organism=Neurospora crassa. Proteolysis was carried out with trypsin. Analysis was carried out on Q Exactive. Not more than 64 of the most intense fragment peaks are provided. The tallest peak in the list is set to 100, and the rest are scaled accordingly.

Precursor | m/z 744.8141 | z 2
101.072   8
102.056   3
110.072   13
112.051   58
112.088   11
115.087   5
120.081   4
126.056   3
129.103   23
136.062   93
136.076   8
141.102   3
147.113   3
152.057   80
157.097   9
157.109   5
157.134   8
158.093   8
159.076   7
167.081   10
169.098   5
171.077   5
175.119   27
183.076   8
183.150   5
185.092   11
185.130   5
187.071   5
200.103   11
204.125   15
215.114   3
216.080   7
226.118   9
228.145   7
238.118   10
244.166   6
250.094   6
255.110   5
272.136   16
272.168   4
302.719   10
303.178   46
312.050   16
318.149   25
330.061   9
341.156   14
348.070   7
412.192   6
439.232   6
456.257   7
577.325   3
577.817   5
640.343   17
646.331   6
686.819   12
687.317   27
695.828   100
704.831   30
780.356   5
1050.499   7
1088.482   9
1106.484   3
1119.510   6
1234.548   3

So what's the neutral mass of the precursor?
Computed: 1487.614 Da. Method: (m/z − 1.00728) × 2.

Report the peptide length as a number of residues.
It contains 13 residues.

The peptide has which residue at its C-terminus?
R, that is, arginine.

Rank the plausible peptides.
{"RDS[+79.9663]AAQSFQDAGR": "98%"}

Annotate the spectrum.
m/z 101.072: imm(Q)
m/z 112.088: imm(R-NH3)
m/z 120.081: imm(F)
m/z 157.109: y1-H2O
m/z 158.093: y1-NH3
m/z 175.119: y1
m/z 215.114: y2-NH3
m/z 255.110: b2-NH3
m/z 272.136: b2
m/z 303.178: y3
m/z 341.156: b3-H3PO4
m/z 412.192: b4-H3PO4
m/z 695.828: precursor-H3PO4++
m/z 1050.499: y10
m/z 1088.482: b10-H3PO4
m/z 1119.510: y11-H3PO4
m/z 1234.548: y12-H3PO4